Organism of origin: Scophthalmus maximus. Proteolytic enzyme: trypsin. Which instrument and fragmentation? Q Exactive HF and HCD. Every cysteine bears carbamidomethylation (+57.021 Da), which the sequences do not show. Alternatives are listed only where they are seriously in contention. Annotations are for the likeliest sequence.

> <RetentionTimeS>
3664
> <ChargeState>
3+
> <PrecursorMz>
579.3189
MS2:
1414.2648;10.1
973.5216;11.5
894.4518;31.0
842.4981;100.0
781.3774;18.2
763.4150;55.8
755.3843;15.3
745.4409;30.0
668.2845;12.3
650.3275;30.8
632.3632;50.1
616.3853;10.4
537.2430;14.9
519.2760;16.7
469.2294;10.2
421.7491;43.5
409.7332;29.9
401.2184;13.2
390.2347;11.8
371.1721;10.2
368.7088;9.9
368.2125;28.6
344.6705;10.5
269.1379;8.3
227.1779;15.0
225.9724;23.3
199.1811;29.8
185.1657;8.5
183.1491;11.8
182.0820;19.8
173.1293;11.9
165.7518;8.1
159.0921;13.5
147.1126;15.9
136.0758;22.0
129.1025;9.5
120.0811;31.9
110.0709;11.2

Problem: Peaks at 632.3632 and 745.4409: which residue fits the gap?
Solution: The separation is 113.0777, consistent with leucine or isoleucine (L/I) at residue mass 113.0841.

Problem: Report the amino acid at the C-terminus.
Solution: K, lysine.

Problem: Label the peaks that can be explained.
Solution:
842.4981,y8+
763.4150,b7+
632.3632,y6+
421.7491,y8++
894.4518,b8+
650.3275,b6+
745.4409,y7+
199.1811,a2+
519.2760,y5+
147.1126,y1+
755.3843,y14++
227.1779,b2+
390.2347,y4+
973.5216,y9+
110.0709,Imm-H
129.1025,y1-H2O+

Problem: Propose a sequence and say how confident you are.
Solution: LLDGHNLMPLLEGSVK (prob. 0.99)

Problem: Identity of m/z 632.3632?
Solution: m/z: 632.3632 | Ion: y6+ | Description: the last 6 residues (LEGSVK), charge 1+